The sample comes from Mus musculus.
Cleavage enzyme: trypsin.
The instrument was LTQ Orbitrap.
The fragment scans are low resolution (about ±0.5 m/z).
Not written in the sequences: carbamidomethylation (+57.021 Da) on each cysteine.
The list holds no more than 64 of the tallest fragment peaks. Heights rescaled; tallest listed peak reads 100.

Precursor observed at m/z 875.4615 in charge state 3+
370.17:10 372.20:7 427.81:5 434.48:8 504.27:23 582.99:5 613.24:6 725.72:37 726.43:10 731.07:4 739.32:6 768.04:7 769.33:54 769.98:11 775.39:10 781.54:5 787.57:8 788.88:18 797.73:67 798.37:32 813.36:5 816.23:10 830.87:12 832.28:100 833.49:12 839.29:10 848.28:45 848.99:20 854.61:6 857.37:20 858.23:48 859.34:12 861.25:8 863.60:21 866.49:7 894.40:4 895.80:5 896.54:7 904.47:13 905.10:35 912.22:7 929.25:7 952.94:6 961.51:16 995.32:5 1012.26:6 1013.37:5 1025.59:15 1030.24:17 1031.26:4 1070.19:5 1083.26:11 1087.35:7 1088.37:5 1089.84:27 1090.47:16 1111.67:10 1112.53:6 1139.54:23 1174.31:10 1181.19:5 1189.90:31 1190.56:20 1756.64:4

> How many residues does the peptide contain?
24 residues.

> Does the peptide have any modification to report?
Yes, report a heavy SILAC label on K21 and a heavy SILAC label on R24.

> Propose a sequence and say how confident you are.
NMTVEQLLTGSPTSPTVEPEK[+6.0201]PTR[+6.0201], confident

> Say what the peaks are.
y6^2 at 370.17 | y13^2 at 725.72 | y6 at 739.32 | y14^2 at 769.33 | y15-H2O^2 at 788.88 | y15^2 at 797.73 | b7 at 816.23 | y16^2 at 848.28 | y17^2 at 905.10 | y18^2 at 961.51 | y19^2 at 1025.59 | b10 at 1087.35 | b10 isotope at 1088.37 | y20^2 at 1089.84 | y21^2 at 1139.54 | y22-H2O^2 at 1181.19 | y22^2 at 1189.90

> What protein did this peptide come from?
(E3-independent) E2 ubiquitin-conjugating enzyme UBE2O (Ube2o, Q6ZPJ3), residues 823 to 846.

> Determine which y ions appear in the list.
y6, y13, y14, y15, y16, y17, y18, y19, y20, y21 and y22.

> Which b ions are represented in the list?
b7 and b10.

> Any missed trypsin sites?
No site was missed.